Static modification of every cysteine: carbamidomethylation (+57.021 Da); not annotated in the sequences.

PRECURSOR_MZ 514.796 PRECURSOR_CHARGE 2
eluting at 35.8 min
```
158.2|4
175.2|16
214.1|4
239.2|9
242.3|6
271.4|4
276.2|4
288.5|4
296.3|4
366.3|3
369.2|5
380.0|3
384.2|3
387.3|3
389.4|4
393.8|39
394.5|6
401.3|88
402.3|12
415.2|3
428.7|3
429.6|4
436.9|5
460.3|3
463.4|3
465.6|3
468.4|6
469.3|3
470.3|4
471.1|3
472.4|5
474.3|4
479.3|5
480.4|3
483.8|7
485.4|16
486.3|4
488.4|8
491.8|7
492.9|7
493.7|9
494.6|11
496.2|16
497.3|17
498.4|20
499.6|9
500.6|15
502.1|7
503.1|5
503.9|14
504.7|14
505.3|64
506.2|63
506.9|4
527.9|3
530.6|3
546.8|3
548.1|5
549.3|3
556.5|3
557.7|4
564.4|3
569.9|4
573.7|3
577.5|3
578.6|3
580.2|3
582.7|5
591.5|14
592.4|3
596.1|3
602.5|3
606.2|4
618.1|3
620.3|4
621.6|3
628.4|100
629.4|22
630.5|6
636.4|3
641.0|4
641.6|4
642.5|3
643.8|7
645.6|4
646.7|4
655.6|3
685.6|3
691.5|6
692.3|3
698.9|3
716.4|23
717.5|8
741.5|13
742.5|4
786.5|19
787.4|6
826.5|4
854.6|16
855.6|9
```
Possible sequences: {"[Carbamyl]-EDLARLLR": "60%"}
Ion assignments:
| m/z | ion |
|---|---|
| 175.2 | y1 |
| 401.3 | y3 |
| 402.3 | y3+i |
| 505.3 | parent-18^2 |
| 628.4 | b5 or y5 |
| 741.5 | b6 or y6 |
| 854.6 | b7 |
| 855.6 | b7+i |

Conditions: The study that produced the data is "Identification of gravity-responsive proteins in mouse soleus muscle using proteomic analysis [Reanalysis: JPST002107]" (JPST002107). The sample was sourced from Mus musculus. Peptides were produced with trypsin as the protease. MS instrument: LTQ Orbitrap Elite | fragmentation: CID. Expect fragment mass errors of up to 0.5 m/z.